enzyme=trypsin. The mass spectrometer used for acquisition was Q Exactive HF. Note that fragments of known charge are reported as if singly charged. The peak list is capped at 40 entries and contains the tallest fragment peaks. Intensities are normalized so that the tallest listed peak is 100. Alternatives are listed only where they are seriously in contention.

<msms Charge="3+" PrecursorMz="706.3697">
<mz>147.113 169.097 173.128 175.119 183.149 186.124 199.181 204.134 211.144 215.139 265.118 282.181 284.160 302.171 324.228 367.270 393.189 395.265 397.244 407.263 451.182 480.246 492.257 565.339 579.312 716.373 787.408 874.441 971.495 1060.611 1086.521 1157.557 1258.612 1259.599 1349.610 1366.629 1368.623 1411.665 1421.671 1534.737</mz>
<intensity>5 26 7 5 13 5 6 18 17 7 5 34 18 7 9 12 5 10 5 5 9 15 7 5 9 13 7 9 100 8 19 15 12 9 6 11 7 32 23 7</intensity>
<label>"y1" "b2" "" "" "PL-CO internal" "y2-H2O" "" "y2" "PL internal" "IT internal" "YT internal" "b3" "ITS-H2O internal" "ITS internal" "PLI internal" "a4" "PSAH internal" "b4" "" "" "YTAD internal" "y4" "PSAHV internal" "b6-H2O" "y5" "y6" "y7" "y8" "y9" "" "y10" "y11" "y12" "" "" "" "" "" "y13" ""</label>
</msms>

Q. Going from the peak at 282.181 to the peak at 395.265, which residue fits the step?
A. The observed gap, 113.084, agrees with the residue mass of leucine or isoleucine (L/I), 113.084.

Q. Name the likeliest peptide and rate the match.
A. APLITSIYTADPSAHVFEGK
Chance of being right: 0.99
Other contenders: none close

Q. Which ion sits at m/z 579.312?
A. m/z 579.312: y5, the last 5 residues (VFEGK), charge 1+.

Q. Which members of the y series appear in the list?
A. y1, y2, y4, y5, y6, y7, y8, y9, y10, y11, y12 and y13.